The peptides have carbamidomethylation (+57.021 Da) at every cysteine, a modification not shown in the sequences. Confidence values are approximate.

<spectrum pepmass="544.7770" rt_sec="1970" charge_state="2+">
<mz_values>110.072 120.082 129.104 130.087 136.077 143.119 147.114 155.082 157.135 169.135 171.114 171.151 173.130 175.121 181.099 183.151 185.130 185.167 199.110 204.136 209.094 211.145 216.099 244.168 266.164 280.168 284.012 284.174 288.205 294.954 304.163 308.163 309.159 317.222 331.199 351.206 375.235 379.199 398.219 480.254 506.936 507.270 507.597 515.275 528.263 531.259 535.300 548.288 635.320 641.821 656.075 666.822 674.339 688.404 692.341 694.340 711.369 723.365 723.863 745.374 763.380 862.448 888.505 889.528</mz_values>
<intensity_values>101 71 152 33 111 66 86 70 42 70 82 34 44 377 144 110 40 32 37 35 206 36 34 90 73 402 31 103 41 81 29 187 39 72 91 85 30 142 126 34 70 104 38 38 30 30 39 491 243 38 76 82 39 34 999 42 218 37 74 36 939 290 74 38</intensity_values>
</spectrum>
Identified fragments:
mz,ion
175.121,y1 +R
304.163,y2 +E
548.288,y4 +PF
635.320,y5 +S
692.341,y6 +G
763.380,y7 +A
862.448,y8 +V
480.254,y9^2 +P
531.259,y4-NH3
309.159,y5-H2O^2
745.374,y7-H2O
209.094,b2-H2O
308.163,b3-H2O
379.199,b4-H2O
199.110,a2
143.119,int(VA-CO)
171.114,int(VA)
216.099,int(AGS)
120.082,immonium F
Suggested sequence: EPVAGSPFER (confidence 0.99)
Modifications: none | Calculated monoisotopic mass: 1087.5298 Da | Explained intensity: 56% | Backbone bonds with an ion: 8 of 9 | From protein: Hypermethylated in cancer 2 protein (HIC2, Q96JB3) | Residues: 343-352 | Protein's organism: Homo sapiens | Neutral mass: 1087.539 Da

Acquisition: The sample was obtained from Homo sapiens. Protein cleavage by trypsin. Precursors were fragmented using HCD.